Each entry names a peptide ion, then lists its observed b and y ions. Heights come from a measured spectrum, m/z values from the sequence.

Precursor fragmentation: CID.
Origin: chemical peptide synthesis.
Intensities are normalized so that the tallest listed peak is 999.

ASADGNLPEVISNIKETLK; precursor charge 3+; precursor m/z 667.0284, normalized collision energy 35
mz:230.1135, abundance:7, id:b3
mz:260.1969, abundance:6, id:y2
mz:345.1405, abundance:69, id:b4
mz:361.2445, abundance:15, id:y3
mz:366.2367, abundance:12, id:y6^2
mz:402.1619, abundance:9, id:b5
mz:423.2582, abundance:14, id:y7^2
mz:466.7742, abundance:93, id:y8^2
mz:490.2871, abundance:33, id:y4
mz:516.2049, abundance:43, id:b6
mz:523.3162, abundance:48, id:y9^2
mz:572.8505, abundance:50, id:y10^2
mz:618.3821, abundance:75, id:y5
mz:629.2889, abundance:129, id:b7
mz:637.3718, abundance:148, id:y11^2
mz:685.8981, abundance:999, id:y12^2
mz:726.3417, abundance:29, id:b8
mz:731.4662, abundance:37, id:y6
mz:742.4401, abundance:427, id:y13^2
mz:755.3990, abundance:28, id:b15^2
mz:799.4616, abundance:271, id:y14^2
mz:819.9203, abundance:70, id:b16^2
mz:845.5091, abundance:37, id:y7
mz:855.3843, abundance:40, id:b9
mz:870.4442, abundance:59, id:b17^2
mz:926.9862, abundance:50, id:b18^2
mz:932.5411, abundance:130, id:y8
mz:954.4527, abundance:11, id:b10
mz:1045.6252, abundance:20, id:y9
mz:1067.5367, abundance:8, id:b11
mz:1144.6936, abundance:14, id:y10
mz:1154.5688, abundance:1, id:b12
mz:1273.7362, abundance:2, id:y11
mz:1370.7889, abundance:10, id:y12
mz:1381.6958, abundance:2, id:b14
mz:1509.7908, abundance:1, id:b15

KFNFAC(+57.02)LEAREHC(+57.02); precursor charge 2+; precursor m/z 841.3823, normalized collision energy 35
mz:276.1707, abundance:10, id:b2
mz:316.1074, abundance:41, id:y2
mz:390.2136, abundance:13, id:b3
mz:401.1690, abundance:3, id:y6^2
mz:441.2206, abundance:6, id:b7^2
mz:445.1500, abundance:16, id:y3
mz:457.7111, abundance:5, id:y7^2
mz:537.2820, abundance:29, id:b4
mz:537.7264, abundance:29, id:y8^2
mz:541.2604, abundance:2, id:b9^2
mz:573.2449, abundance:21, id:y9^2
mz:601.2511, abundance:103, id:y4
mz:608.3191, abundance:57, id:b5
mz:619.3110, abundance:16, id:b10^2
mz:646.7792, abundance:30, id:y10^2
mz:672.2882, abundance:280, id:y5
mz:683.8323, abundance:23, id:b11^2
mz:703.8006, abundance:159, id:y11^2
mz:752.3617, abundance:999, id:b12^2
mz:768.3497, abundance:71, id:b6
mz:777.3348, abundance:375, id:y12^2
mz:801.3308, abundance:177, id:y6
mz:881.4338, abundance:39, id:b7
mz:914.4149, abundance:142, id:y7
mz:1010.4764, abundance:110, id:b8
mz:1074.4456, abundance:312, id:y8
mz:1081.5135, abundance:39, id:b9
mz:1145.4827, abundance:261, id:y9
mz:1237.6146, abundance:54, id:b10
mz:1292.5510, abundance:104, id:y10
mz:1366.6572, abundance:100, id:b11
mz:1406.5940, abundance:77, id:y11
mz:1503.7162, abundance:17, id:b12
mz:1553.6624, abundance:30, id:y12

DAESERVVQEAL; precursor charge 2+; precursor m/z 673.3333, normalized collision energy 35
mz:187.0713, abundance:1, id:b2
mz:203.1390, abundance:5, id:y2
mz:316.1139, abundance:5, id:b3
mz:332.1816, abundance:15, id:y3
mz:394.1827, abundance:1, id:b7^2
mz:403.1460, abundance:2, id:b4
mz:460.2402, abundance:50, id:y4
mz:472.2640, abundance:2, id:y8^2
mz:507.7462, abundance:30, id:b9^2
mz:515.7800, abundance:4, id:y9^2
mz:532.1885, abundance:3, id:b5
mz:559.3086, abundance:19, id:y5
mz:572.2675, abundance:567, id:b10^2
mz:580.3013, abundance:5, id:y10^2
mz:607.7860, abundance:999, id:b11^2
mz:615.8199, abundance:19, id:y11^2
mz:658.3770, abundance:8, id:y6
mz:688.2897, abundance:14, id:b6
mz:787.3581, abundance:34, id:b7
mz:814.4781, abundance:6, id:y7
mz:886.4265, abundance:149, id:b8
mz:943.5208, abundance:3, id:y8
mz:1014.4850, abundance:75, id:b9
mz:1030.5527, abundance:7, id:y9
mz:1143.5277, abundance:41, id:b10
mz:1159.5953, abundance:1, id:y10
mz:1214.5648, abundance:11, id:b11
mz:1230.6324, abundance:1, id:y11

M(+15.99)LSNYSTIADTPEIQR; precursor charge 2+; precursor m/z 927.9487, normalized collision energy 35
mz:261.1267, abundance:10, id:b2
mz:303.1775, abundance:50, id:y2
mz:348.1588, abundance:18, id:b3
mz:416.2616, abundance:88, id:y3
mz:462.2017, abundance:31, id:b4
mz:545.3042, abundance:31, id:y4
mz:572.3038, abundance:6, id:y10^2
mz:625.2650, abundance:240, id:b5
mz:642.3569, abundance:894, id:y5
mz:697.3515, abundance:19, id:y12^2
mz:712.2971, abundance:47, id:b6
mz:743.4046, abundance:999, id:y6
mz:754.3730, abundance:12, id:y13^2
mz:813.3447, abundance:74, id:b7
mz:854.4310, abundance:12, id:y15^2
mz:858.4316, abundance:400, id:y7
mz:926.4288, abundance:2, id:b8
mz:929.4687, abundance:3, id:y8
mz:997.4659, abundance:113, id:b9
mz:1042.5527, abundance:233, id:y9
mz:1112.4928, abundance:236, id:b10
mz:1143.6005, abundance:178, id:y10
mz:1213.5405, abundance:314, id:b11
mz:1230.6324, abundance:334, id:y11
mz:1310.5933, abundance:7, id:b12
mz:1393.6958, abundance:80, id:y12
mz:1439.6359, abundance:32, id:b13
mz:1507.7388, abundance:52, id:y13
mz:1552.7200, abundance:55, id:b14
mz:1594.7708, abundance:55, id:y14
mz:1680.7786, abundance:38, id:b15

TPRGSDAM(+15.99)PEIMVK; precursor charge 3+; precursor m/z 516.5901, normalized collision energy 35
mz:147.1128, abundance:4, id:y1
mz:178.1080, abundance:1, id:b3^2
mz:189.1145, abundance:3, id:y3^2
mz:199.1077, abundance:33, id:b2
mz:206.6188, abundance:1, id:b4^2
mz:246.1812, abundance:9, id:y2
mz:250.1348, abundance:3, id:b5^2
mz:307.6483, abundance:5, id:b6^2
mz:310.1778, abundance:3, id:y5^2
mz:343.1668, abundance:36, id:b7^2
mz:355.2088, abundance:7, id:b3
mz:358.7042, abundance:395, id:y6^2
mz:377.2217, abundance:26, id:y3
mz:412.2303, abundance:8, id:b4
mz:416.6845, abundance:544, id:b8^2
mz:432.2219, abundance:157, id:y7^2
mz:465.2109, abundance:6, id:b9^2
mz:467.7404, abundance:92, id:y8^2
mz:490.3058, abundance:43, id:y4
mz:499.2623, abundance:72, id:b5
mz:525.2539, abundance:5, id:y9^2
mz:529.7322, abundance:16, id:b10^2
mz:568.7700, abundance:4, id:y10^2
mz:586.2742, abundance:42, id:b11^2
mz:597.2807, abundance:7, id:y11^2
mz:614.2892, abundance:65, id:b6
mz:619.3484, abundance:18, id:y5
mz:651.7945, abundance:41, id:b12^2
mz:675.3312, abundance:172, id:y12^2
mz:685.3264, abundance:163, id:b7
mz:701.3287, abundance:73, id:b13^2
mz:716.4011, abundance:999, id:y6
mz:723.8576, abundance:5, id:y13^2
mz:832.3618, abundance:143, id:b8
mz:863.4365, abundance:16, id:y7
mz:929.4146, abundance:1, id:b9
mz:934.4736, abundance:2, id:y8
mz:1049.5006, abundance:1, id:y9
mz:1302.5817, abundance:1, id:b12

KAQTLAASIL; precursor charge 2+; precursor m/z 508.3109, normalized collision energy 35
mz:200.1394, abundance:5, id:b2
mz:245.1860, abundance:190, id:y2
mz:328.1979, abundance:67, id:b3
mz:332.2180, abundance:174, id:y3
mz:386.2216, abundance:116, id:b8^2
mz:403.2551, abundance:231, id:y4
mz:442.7636, abundance:999, id:b9^2
mz:474.2922, abundance:259, id:y5
mz:542.3297, abundance:325, id:b5
mz:587.3763, abundance:30, id:y6
mz:613.3668, abundance:374, id:b6
mz:684.4039, abundance:471, id:b7
mz:688.4240, abundance:63, id:y7
mz:771.4359, abundance:520, id:b8
mz:816.4825, abundance:11, id:y8
mz:884.5200, abundance:699, id:b9
mz:887.5197, abundance:2, id:y9

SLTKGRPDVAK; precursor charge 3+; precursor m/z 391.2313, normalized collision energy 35
mz:147.1128, abundance:78, id:y1
mz:159.1128, abundance:4, id:y3^2
mz:201.1234, abundance:61, id:b2
mz:215.6366, abundance:2, id:b4^2
mz:218.1499, abundance:22, id:y2
mz:244.1474, abundance:21, id:b5^2
mz:265.1526, abundance:7, id:y5^2
mz:302.1711, abundance:26, id:b3
mz:317.2183, abundance:114, id:y3
mz:322.1979, abundance:87, id:b6^2
mz:370.7243, abundance:218, id:b7^2
mz:371.7140, abundance:296, id:y7^2
mz:428.2378, abundance:157, id:b8^2
mz:430.2660, abundance:111, id:b4
mz:432.2453, abundance:62, id:y4
mz:435.7614, abundance:212, id:y8^2
mz:477.7720, abundance:355, id:b9^2
mz:486.2853, abundance:999, id:y9^2
mz:513.2905, abundance:202, id:b10^2
mz:529.2980, abundance:68, id:y5
mz:542.8273, abundance:29, id:y10^2
mz:685.3992, abundance:2, id:y6
mz:742.4206, abundance:14, id:y7

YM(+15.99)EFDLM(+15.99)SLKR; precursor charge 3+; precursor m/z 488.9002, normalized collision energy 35
mz:175.1190, abundance:17, id:y1
mz:208.6526, abundance:2, id:y3^2
mz:252.1686, abundance:5, id:y4^2
mz:303.2139, abundance:8, id:y2
mz:311.1060, abundance:87, id:b2
mz:325.6863, abundance:13, id:y5^2
mz:382.2284, abundance:166, id:y6^2
mz:416.2980, abundance:6, id:y3
mz:439.7419, abundance:75, id:y7^2
mz:440.1486, abundance:75, id:b3
mz:503.3300, abundance:36, id:y4
mz:513.2761, abundance:94, id:y8^2
mz:577.7974, abundance:999, id:y9^2
mz:587.2170, abundance:5, id:b4
mz:645.7909, abundance:28, id:b10^2
mz:650.3654, abundance:14, id:y5
mz:651.3151, abundance:244, id:y10^2
mz:702.2440, abundance:67, id:b5
mz:763.4495, abundance:11, id:y6
mz:815.3280, abundance:13, id:b6
mz:878.4764, abundance:8, id:y7
mz:962.3634, abundance:1, id:b7
mz:1049.3955, abundance:1, id:b8
mz:1154.5874, abundance:1, id:y9
mz:1162.4795, abundance:1, id:b9

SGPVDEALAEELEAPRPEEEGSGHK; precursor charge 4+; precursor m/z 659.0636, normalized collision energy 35
mz:242.1135, abundance:17, id:b3
mz:243.1270, abundance:17, id:y5^2
mz:284.1717, abundance:2, id:y2
mz:291.4630, abundance:2, id:y8^3
mz:307.6483, abundance:2, id:y6^2
mz:341.1819, abundance:60, id:b4
mz:341.1932, abundance:60, id:y3
mz:372.1696, abundance:20, id:y7^2
mz:408.1985, abundance:8, id:y11^3
mz:428.2252, abundance:5, id:y4
mz:431.8776, abundance:14, id:y12^3
mz:456.2089, abundance:32, id:b5
mz:474.8918, abundance:17, id:y13^3
mz:485.2173, abundance:41, id:y9^2
mz:485.2467, abundance:41, id:y5
mz:512.5865, abundance:108, id:y14^3
mz:555.6006, abundance:31, id:y15^3
mz:563.2678, abundance:15, id:y10^2
mz:585.2515, abundance:40, id:b6
mz:598.6149, abundance:98, id:y16^3
mz:611.7942, abundance:736, id:y11^2
mz:614.2892, abundance:30, id:y6
mz:622.2939, abundance:133, id:y17^3
mz:647.3127, abundance:509, id:y12^2
mz:683.6676, abundance:82, id:y19^3
mz:711.8340, abundance:999, id:y13^2
mz:743.3318, abundance:15, id:y7
mz:769.3727, abundance:255, id:b8
mz:829.7139, abundance:12, id:b24^3
mz:832.8973, abundance:169, id:y15^2
mz:832.9099, abundance:169, id:b16^2
mz:840.4098, abundance:106, id:b9
mz:872.3745, abundance:36, id:y8
mz:945.9576, abundance:5, id:b18^2
mz:969.4272, abundance:87, id:y9
mz:969.4524, abundance:87, id:b10
mz:1010.4789, abundance:6, id:b19^2
mz:1024.9978, abundance:10, id:y19^2
mz:1075.0002, abundance:7, id:b20^2
mz:1089.5190, abundance:9, id:y20^2
mz:1098.4950, abundance:267, id:b11
mz:1103.5110, abundance:2, id:b21^2
mz:1125.5283, abundance:2, id:y10
mz:1147.0270, abundance:10, id:b22^2
mz:1147.0326, abundance:10, id:y21^2
mz:1196.5668, abundance:2, id:y22^2
mz:1211.5790, abundance:21, id:b12
mz:1340.6216, abundance:12, id:b13

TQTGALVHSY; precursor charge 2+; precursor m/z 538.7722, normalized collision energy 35
mz:182.0812, abundance:157, id:y1
mz:230.1135, abundance:396, id:b2
mz:269.1132, abundance:209, id:y2
mz:331.1612, abundance:104, id:b3
mz:345.1845, abundance:3, id:y6^2
mz:388.1827, abundance:36, id:b4
mz:404.7192, abundance:19, id:b8^2
mz:406.1721, abundance:194, id:y3
mz:424.2191, abundance:30, id:y8^2
mz:448.2352, abundance:156, id:b9^2
mz:459.2198, abundance:59, id:b5
mz:488.2484, abundance:34, id:y9^2
mz:505.2405, abundance:119, id:y4
mz:572.3038, abundance:35, id:b6
mz:618.3246, abundance:169, id:y5
mz:671.3723, abundance:66, id:b7
mz:689.3617, abundance:40, id:y6
mz:746.3832, abundance:307, id:y7
mz:808.4312, abundance:132, id:b8
mz:847.4308, abundance:999, id:y8
mz:895.4632, abundance:138, id:b9
mz:975.4894, abundance:1, id:y9

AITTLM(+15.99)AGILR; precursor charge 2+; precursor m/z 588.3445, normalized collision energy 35
mz:175.1190, abundance:26, id:y1
mz:185.1284, abundance:65, id:b2
mz:265.1765, abundance:1, id:y5^2
mz:286.1761, abundance:57, id:b3
mz:288.2030, abundance:158, id:y2
mz:387.2238, abundance:33, id:b4
mz:395.2362, abundance:32, id:y7^2
mz:401.2871, abundance:124, id:y3
mz:445.7600, abundance:31, id:y8^2
mz:458.3085, abundance:214, id:y4
mz:496.2839, abundance:999, id:y9^2
mz:500.3079, abundance:91, id:b5
mz:529.3456, abundance:177, id:y5
mz:647.3433, abundance:81, id:b6
mz:676.3810, abundance:345, id:y6
mz:718.3804, abundance:95, id:b7
mz:775.4019, abundance:83, id:b8
mz:789.4651, abundance:161, id:y7
mz:888.4859, abundance:145, id:b9
mz:890.5128, abundance:207, id:y8
mz:991.5605, abundance:404, id:y9
mz:1001.5700, abundance:75, id:b10
mz:1104.6445, abundance:1, id:y10

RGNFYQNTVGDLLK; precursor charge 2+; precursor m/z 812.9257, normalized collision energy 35
mz:260.1969, abundance:63, id:y2
mz:328.1728, abundance:16, id:b3
mz:373.2263, abundance:250, id:y7^2
mz:373.2809, abundance:250, id:y3
mz:430.2478, abundance:9, id:y8^2
mz:440.7067, abundance:6, id:b7^2
mz:475.2412, abundance:77, id:b4
mz:488.3079, abundance:36, id:y4
mz:491.2305, abundance:128, id:b8^2
mz:494.2771, abundance:2, id:y9^2
mz:540.7647, abundance:57, id:b9^2
mz:545.3293, abundance:236, id:y5
mz:569.2755, abundance:20, id:b10^2
mz:626.7889, abundance:152, id:b11^2
mz:638.3045, abundance:132, id:b5
mz:644.3978, abundance:94, id:y6
mz:649.3430, abundance:5, id:y11^2
mz:683.3309, abundance:58, id:b12^2
mz:706.3644, abundance:3, id:y12^2
mz:734.8752, abundance:5, id:y13^2
mz:739.8730, abundance:31, id:b13^2
mz:745.4454, abundance:70, id:y7
mz:766.3631, abundance:262, id:b6
mz:859.4883, abundance:74, id:y8
mz:880.4060, abundance:159, id:b7
mz:981.4537, abundance:225, id:b8
mz:987.5469, abundance:22, id:y9
mz:1080.5221, abundance:361, id:b9
mz:1137.5436, abundance:87, id:b10
mz:1150.6102, abundance:46, id:y10
mz:1252.5706, abundance:999, id:b11
mz:1297.6787, abundance:14, id:y11
mz:1365.6545, abundance:437, id:b12
mz:1411.7216, abundance:4, id:y12
mz:1468.7430, abundance:24, id:y13
mz:1478.7386, abundance:472, id:b13